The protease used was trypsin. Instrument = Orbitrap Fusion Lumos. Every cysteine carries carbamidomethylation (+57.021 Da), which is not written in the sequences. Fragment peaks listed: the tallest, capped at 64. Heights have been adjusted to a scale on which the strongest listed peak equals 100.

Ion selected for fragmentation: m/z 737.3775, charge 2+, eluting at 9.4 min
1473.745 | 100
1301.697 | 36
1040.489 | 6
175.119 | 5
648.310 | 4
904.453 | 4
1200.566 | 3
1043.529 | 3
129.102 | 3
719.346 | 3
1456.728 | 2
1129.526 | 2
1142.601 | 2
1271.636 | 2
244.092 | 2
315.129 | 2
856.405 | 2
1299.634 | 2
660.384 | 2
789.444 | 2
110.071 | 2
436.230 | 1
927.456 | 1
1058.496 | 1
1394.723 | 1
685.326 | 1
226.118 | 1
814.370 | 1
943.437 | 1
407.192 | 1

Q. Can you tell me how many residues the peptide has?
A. Residues: 14.

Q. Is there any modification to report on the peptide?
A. Modifications to report: none.

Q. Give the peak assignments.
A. y1 +R (175.119), y6 (660.384), y8 +DE (904.453), y12 (1301.697), b3 +GDA (244.092), b4 +A (315.129), b7 +VRD (685.326), b8 +E (814.370), b9 +L (927.456), b10 +M (1058.496), b11 +A (1129.526), b12 +A (1200.566), b13 +V (1299.634), y9-NH3 (1043.529), y10-NH3 (1142.601), b10-H2O (1040.489), a13 (1271.636), precursor (1473.745)

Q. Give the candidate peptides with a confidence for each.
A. GDAAVRDELMAAVR
Confidence: 0.99
Likely co-fragmented peptide: DKYMTETWDPSHAPDNFR [z=3] - b3 (407.192), y3 (436.230), y5 (648.310), y6 (719.346), y7 (856.405), y8 (943.437)